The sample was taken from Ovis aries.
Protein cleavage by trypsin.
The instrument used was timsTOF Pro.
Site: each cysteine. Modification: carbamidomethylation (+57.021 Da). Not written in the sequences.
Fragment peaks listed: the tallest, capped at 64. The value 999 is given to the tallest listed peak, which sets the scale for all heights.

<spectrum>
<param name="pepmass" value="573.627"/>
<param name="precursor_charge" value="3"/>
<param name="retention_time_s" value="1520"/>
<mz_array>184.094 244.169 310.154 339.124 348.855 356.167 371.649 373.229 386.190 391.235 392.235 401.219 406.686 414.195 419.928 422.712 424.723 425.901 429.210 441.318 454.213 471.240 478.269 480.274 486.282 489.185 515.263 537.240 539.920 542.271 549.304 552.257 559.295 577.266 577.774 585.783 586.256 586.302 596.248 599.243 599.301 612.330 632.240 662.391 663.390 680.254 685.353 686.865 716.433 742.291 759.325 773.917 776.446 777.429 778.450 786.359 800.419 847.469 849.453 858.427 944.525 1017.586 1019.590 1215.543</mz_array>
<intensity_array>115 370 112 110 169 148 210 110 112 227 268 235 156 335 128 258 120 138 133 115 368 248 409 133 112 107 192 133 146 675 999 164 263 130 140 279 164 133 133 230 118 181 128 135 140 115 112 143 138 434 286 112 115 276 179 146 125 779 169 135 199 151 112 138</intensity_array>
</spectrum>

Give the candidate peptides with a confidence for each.
NKNNACGIANLASFPK (secure, 99%)

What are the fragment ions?
244.169: y2, 371.649: b7-17^2, 373.229: y3-18, 391.235: y3, 454.213: b4-17, 471.240: b4, 478.269: y4, 542.271: b5, 549.304: y5, 577.266: b11-17^2, 585.783: b11^2, 662.391: y6, 742.291: b7-17, 759.325: b7, 776.446: y7, 847.469: y8, 1017.586: y10

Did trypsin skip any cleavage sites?
Total missed: 1 (after K2).

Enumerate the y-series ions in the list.
y2, y3, y4, y5, y6, y7, y8 and y10.

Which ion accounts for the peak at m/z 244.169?
Identity of m/z 244.169: y2 - the last 2 residues (PK), charge 1+.